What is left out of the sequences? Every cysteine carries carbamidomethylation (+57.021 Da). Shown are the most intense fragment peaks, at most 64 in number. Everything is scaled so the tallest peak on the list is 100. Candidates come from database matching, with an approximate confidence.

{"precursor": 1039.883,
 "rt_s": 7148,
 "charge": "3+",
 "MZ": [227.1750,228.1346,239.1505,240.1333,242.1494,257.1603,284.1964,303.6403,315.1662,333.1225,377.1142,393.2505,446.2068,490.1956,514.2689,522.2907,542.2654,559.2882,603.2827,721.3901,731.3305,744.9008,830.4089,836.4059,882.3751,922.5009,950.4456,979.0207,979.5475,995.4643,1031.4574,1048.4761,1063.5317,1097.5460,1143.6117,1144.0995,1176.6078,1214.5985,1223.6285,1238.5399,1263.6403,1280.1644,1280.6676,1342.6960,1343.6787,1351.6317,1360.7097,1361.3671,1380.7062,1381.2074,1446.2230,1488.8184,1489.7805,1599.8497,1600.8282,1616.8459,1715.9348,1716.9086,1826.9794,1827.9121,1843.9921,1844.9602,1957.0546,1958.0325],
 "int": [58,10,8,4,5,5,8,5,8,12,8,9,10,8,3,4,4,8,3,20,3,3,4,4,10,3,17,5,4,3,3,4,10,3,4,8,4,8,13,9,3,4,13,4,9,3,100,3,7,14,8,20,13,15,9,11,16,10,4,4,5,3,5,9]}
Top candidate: IIMSNLCSEILQVQKPSLINDAQEFVK, 0.99
Calculated monoisotopic mass: 3116.6250 Da | Share of listed intensity explained: 74% | Bond coverage: 20 of 26 | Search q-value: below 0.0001 | Organism: Streptococcus mutans | Measured neutral mass: 3116.627 Da | Stretches of unproven order: S4-N5, S8-E9, A22-Q23, F25-K27
Peak annotations:
  393.2505 y3
  522.2907 y4
  721.3901 y6
  836.4059 y7
  950.4456 y8
  1063.5317 y9
  1176.6078 y10
  1263.6403 y11
  1360.7097 y12
  1488.8184 y13
  744.9008 y13++
  1616.8459 y14
  1715.9348 y15
  1843.9921 y16
  922.5009 y16++
  1957.0546 y17
  979.0207 y17++
  1143.6117 y20++
  1223.6285 y21++
  1280.1644 y22++
  1380.7062 y24++
  1446.2230 y25++
  227.1750 b2
  559.2882 b5
  1048.4761 b9
  1342.6960 y12-H2O
  1343.6787 y12-NH3
  1599.8497 y14-NH3
  1826.9794 y16-NH3
  542.2654 b5-NH3
  1031.4574 b9-NH3
  228.1346 internal-NL
  242.1494 internal-LQ
  257.1603 internal-QK
  315.1662 internal-SNL
  333.1225 internal-MSN
  446.2068 internal-IMSN
  490.1956 internal-LCSE
  1381.2074 y24++ M+1
Likely also present: LGIIDDDGIDHVFTGAELNELSDEEFQK [z=3] - b3 284.1964, y7 882.3751, y8 995.4643, y10 1238.5399, y11 1351.6317

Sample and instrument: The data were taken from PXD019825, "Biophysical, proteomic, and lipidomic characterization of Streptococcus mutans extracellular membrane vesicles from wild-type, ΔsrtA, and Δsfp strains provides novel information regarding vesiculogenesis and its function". Organism of origin: Streptococcus mutans serotype C. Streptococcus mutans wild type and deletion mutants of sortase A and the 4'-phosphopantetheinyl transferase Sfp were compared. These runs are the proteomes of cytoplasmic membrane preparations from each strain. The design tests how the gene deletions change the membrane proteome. Conditions of this sample: material: cytoplasmic membrane; medium: Terleckyj defined medium; genotype: sfp deletion. Proteolytic enzyme: trypsin. Instrument of acquisition: Q Exactive HF.